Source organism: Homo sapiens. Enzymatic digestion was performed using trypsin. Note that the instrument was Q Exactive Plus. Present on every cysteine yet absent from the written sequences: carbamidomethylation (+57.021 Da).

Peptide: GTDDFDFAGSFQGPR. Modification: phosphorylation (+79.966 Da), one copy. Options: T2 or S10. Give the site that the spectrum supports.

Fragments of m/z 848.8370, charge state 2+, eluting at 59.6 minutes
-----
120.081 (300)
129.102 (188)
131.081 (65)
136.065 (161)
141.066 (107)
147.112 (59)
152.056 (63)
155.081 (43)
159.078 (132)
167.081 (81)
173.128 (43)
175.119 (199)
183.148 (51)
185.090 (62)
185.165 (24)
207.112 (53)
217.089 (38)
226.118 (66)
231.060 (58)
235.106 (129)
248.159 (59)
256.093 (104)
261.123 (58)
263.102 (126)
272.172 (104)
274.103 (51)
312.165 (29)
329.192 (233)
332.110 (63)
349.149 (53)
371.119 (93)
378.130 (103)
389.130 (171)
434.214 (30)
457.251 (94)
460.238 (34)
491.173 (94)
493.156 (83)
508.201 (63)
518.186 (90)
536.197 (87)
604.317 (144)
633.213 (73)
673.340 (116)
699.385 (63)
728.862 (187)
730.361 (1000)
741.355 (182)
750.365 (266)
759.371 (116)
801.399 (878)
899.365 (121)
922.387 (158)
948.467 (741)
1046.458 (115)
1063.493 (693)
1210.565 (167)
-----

b_2 at 159.078, b_4 at 389.130 and b_5 at 536.197 can be matched with the modification on S10, but not with it on T2. It sits on S10: GTDDFDFAGS[+79.9663]FQGPR.

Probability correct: 99%
Peaks accounted for: y_1 (175.119), y_2 (272.172), y_3 (329.192), y_4 (457.251), y_5 (604.317), b_2 (159.078), b_3 (274.103), b_4 (389.130), b_5 (536.197), y_3-NH3 (312.165), y_6-H3PO4 (673.340), y_7-H3PO4 (730.361), y_8-H3PO4 (801.399), y_9-H3PO4 (948.467), y_10-H3PO4 (1063.493), y_11-H3PO4 (1210.565), b_2-H2O (141.066), b_3-H2O (256.093), b_4-H2O (371.119), b_5-H2O (518.186), b_6-H2O (633.213), a_2 (131.081), a_5 (508.201), internal GP (155.081), internal DD (231.060), internal DF-CO (235.106), internal DF (263.102), internal TDD (332.110), internal DDF (378.130), internal DDFD (493.156), imm F (120.081)